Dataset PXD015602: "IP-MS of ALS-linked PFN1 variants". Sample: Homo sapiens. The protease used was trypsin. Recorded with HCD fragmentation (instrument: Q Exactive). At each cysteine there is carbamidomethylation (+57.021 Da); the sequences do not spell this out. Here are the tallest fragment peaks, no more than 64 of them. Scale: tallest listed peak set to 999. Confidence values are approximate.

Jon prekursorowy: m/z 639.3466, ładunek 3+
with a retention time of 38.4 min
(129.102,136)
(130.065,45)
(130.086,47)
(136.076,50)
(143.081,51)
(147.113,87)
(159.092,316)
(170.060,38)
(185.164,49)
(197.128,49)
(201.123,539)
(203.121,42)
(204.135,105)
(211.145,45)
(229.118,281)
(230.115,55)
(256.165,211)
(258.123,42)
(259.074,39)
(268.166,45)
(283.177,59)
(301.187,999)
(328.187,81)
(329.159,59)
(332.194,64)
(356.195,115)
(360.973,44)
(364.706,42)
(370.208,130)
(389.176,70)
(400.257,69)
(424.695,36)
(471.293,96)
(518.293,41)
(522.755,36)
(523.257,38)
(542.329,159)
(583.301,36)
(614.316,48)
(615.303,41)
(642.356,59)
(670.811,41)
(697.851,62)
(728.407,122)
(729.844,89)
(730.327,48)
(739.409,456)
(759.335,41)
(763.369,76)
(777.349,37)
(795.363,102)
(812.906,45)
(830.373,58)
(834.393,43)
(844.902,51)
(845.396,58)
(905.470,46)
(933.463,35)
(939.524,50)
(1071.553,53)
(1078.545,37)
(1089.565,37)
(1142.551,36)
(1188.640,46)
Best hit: AAIVGYKDSPSVWAAVPGK - confident
PTMs: none | Error: -1.2 ppm | Bonds covered: 11 of 18 | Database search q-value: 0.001 | Source protein: Profilin-1 (PFN1, P07737) | Organism: Homo sapiens | Precursor neutral mass: 1915.018 Da
Fragment matches: y1-H2O+ = 129.102 | y1-NH3+ = 130.086 | immonium Y = 136.076 | b2+ = 143.081 | y1+ = 147.113 | immonium W = 159.092 | int. VP = 197.128 | y2+ = 204.135 | b3+ = 256.165 | int. WA = 258.123 | int. AVP = 268.166 | y3-H2O+ = 283.177 | y3+ = 301.187 | int. WAA = 329.159 | y7-NH3++ = 356.195 | y7++ = 364.706 | y4+ = 400.257 | y5+ = 471.293 | y6+ = 542.329 | y7+ = 728.407 | b9+ = 905.470 | b11-H2O+ = 1071.553 | b11+ = 1089.565 | b12+ = 1188.640